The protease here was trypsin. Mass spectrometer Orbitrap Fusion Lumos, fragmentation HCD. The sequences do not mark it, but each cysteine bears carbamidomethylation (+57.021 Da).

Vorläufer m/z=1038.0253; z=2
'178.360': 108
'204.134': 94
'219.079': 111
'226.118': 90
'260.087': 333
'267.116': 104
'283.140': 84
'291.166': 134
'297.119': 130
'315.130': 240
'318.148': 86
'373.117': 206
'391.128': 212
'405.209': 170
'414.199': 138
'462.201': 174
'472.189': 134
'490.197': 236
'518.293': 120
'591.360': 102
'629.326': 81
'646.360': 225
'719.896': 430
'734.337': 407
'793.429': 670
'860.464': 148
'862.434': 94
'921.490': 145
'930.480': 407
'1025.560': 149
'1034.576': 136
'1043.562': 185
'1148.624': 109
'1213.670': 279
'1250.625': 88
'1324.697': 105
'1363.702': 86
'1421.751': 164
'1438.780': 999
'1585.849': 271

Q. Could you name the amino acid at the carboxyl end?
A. K (lysine).

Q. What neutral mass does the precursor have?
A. That works out to 2074.036 Da: (m/z − 1.00728) × 2.

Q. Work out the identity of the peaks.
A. y2 +GK = 204.134, y3 +S = 291.166, y4 +N = 405.209, y5 +L = 518.293, y8 +HFQ = 930.480, y9 +L = 1043.562, y11 +GL = 1213.670, y13 +PQ = 1438.780, y13++ = 719.896, y14 +F = 1585.849, b3 +GDS = 260.087, b4 +M = 391.128, b5 +V = 490.197, y6-NH3 = 629.326, y9-H2O = 1025.560, y12-NH3 = 1324.697, y13-NH3 = 1421.751, b4-H2O = 373.117, b5-H2O = 472.189, a5 = 462.201, internal-SM = 219.079, internal-PQ = 226.118, internal-PQG = 283.140, internal-SMV = 318.148

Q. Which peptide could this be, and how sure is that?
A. GDSMVFPQGLLHFQLNSGK, 0.99

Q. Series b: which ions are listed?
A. b3, b4 and b5.

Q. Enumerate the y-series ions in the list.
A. y2, y3, y4, y5, y8, y9, y11, y13 and y14.

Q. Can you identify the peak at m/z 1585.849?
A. The identity of the m/z 1585.849 peak is y14: the last 14 residues (FPQGLLHFQLNSGK), charge 1+.